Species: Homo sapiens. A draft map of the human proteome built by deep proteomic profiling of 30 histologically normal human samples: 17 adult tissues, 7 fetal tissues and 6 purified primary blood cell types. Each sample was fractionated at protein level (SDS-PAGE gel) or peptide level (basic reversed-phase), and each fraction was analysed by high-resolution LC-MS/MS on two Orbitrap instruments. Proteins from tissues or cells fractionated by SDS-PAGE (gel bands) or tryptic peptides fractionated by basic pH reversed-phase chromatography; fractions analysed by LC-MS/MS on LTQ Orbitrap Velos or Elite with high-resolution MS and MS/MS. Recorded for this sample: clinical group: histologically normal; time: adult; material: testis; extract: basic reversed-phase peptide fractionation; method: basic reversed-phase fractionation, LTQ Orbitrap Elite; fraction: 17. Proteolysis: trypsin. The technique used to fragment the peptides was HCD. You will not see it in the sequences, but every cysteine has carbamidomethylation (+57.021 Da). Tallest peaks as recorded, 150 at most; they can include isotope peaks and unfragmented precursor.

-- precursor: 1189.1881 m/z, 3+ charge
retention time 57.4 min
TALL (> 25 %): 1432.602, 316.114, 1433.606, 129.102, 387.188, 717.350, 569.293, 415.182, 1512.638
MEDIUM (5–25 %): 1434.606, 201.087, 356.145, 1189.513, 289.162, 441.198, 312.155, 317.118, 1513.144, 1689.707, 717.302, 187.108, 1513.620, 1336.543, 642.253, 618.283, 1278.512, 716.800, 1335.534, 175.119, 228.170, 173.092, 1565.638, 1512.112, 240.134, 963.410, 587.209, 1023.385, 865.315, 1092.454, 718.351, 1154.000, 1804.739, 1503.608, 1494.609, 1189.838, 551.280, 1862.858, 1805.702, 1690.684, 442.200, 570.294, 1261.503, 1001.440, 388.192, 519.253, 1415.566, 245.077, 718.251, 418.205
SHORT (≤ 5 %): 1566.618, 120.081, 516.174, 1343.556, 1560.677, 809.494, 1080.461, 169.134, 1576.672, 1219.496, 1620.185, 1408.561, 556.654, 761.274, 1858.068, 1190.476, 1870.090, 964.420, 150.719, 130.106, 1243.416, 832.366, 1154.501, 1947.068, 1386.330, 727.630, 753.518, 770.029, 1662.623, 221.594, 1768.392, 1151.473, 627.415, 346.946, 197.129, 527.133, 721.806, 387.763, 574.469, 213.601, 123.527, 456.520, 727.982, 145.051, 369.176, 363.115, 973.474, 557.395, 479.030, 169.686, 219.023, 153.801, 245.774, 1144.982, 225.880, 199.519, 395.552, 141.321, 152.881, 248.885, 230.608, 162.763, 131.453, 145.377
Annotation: 120.081 -> imm. F, 169.134 -> internal PV-28, 173.092 -> a2, 175.119 -> y1, 197.129 -> internal PV, 201.087 -> b2, 228.170 -> internal VK, 245.077 -> internal ED, 289.162 -> y2, 312.155 -> b6-17^2, 316.114 -> b3, 317.118 -> b3 iso1, 356.145 -> internal PEE, 363.115 -> internal CAM, 415.182 -> b4, 418.205 -> y3, 441.198 -> b8-17^2, 516.174 -> internal PEEC, 587.209 -> internal PEECA, 618.283 -> y5, 716.800 -> y13^2, 717.302 -> y13^2 iso1, 717.350 -> y6, 718.251 -> internal PEECAM, 718.351 -> y6 iso1, 832.366 -> y7, 963.410 -> y8, 964.420 -> y8 iso1, 1092.454 -> y9, 1144.982 -> y21-17^2, 1261.503 -> y11-17, 1278.512 -> y11, 1335.534 -> y12, 1336.543 -> y12 iso1, 1415.566 -> y13-17, 1432.602 -> y13, 1433.606 -> y13 iso1, 1434.606 -> y13 iso2, 1494.609 -> b13, 1503.608 -> y27-17^2, 1512.112 -> y27^2, 1560.677 -> y14, 1565.638 -> b14, 1689.707 -> y15, 1804.739 -> y16
Assignment: AEDVKPEECAMFSAPVDEKPGGEEMDVAEENR - 99%
Elemental formula: C147H229N39O58S3; Calculated monoisotopic mass: 3564.5331 Da; Precursor error: +2.6 ppm; Cleavages seen: 20 of 31; Taxon: Homo sapiens; Observed mass: 3564.542 Da; Order not fixed by the main ion series: A1-E2, P6-S13, P15-V16, G22-E23, A28-E29